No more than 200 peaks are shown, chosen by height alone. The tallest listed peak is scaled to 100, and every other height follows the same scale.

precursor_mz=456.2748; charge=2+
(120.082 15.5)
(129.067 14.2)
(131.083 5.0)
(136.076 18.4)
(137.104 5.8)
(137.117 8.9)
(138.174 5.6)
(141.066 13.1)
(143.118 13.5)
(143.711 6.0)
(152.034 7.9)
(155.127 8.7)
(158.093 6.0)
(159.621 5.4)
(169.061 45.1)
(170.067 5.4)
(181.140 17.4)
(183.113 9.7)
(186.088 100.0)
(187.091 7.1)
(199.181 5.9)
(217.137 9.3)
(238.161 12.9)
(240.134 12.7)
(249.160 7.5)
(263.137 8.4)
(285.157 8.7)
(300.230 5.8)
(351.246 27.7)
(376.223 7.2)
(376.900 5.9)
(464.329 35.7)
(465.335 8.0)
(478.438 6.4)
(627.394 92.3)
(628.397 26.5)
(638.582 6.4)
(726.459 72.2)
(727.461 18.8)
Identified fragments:
mz,ion
181.14,y1
238.16,y2
351.25,y3
464.33,y4
627.39,y5
726.46,y6
186.09,b2
285.16,b3
169.06,b2-NH3
158.09,a2
263.14,int VY
376.22,int VYI
136.08,imm. Y
170.07,b2-NH3+i
187.09,b2+i
465.34,y4+i
628.40,y5+i
727.46,y6+i
Peptide matches:
- GQVYILGR[+6.0201] | 99%
Modified residues: a heavy SILAC label on R8
Theoretical neutral mass: 910.5332 Da
Precursor mass error: +2.0 ppm
Bonds covered: 6 of 7
Neutral mass: 910.535 Da
Residues whose order the peaks leave open: G1-Q2

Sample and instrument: The material is from Homo sapiens. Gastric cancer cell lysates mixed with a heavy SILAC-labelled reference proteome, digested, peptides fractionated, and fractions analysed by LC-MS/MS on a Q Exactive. Cleavage enzyme: trypsin. Precursors were fragmented using HCD; instrument: Q Exactive.